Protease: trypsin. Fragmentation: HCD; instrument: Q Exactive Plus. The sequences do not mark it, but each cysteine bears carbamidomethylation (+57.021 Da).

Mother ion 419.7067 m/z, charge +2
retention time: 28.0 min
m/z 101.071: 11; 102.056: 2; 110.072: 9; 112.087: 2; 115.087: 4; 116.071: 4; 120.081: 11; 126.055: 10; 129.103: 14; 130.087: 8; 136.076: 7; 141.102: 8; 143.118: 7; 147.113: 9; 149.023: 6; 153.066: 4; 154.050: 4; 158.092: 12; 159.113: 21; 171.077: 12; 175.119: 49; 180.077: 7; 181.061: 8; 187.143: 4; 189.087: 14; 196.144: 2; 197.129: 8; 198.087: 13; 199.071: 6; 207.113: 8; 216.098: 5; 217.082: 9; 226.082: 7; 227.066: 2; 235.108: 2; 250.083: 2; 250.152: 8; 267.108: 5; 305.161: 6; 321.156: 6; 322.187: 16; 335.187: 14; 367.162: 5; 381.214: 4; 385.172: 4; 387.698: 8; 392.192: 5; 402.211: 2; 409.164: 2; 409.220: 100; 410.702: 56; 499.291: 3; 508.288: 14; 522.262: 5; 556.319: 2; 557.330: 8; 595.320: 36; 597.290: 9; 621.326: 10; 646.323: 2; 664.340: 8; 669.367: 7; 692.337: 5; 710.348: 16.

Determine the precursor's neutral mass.
In daltons, 837.399, from (m/z − 1.00728) × 2.

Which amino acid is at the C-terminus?
R (arginine).

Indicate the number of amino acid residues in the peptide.
Residues: 7.

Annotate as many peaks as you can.
175.12	y_1 +R
409.22	y_3 +AY
508.29	y_4 +V
710.35	y_6 +SD
216.10	b_2 +QS
158.09	y_1-NH3
321.16	y_2-NH3
392.19	y_3-NH3
692.34	y_6-H2O
198.09	b_2-H2O
199.07	b_2-NH3
101.07	a_1
410.70	precursor-H2O++
207.11	int AY-CO
235.11	int AY
112.09	imm. R-NH3
136.08	imm. Y

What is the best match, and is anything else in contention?
QSDVAYR 98%

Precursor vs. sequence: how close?
Theoretical m/z = 419.7063, thus error = +0.9 ppm.

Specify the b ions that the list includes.
b2.

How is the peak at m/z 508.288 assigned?
Ion: y_4. m/z: 508.288. Corresponds to the last 4 residues (VAYR), charge 1+.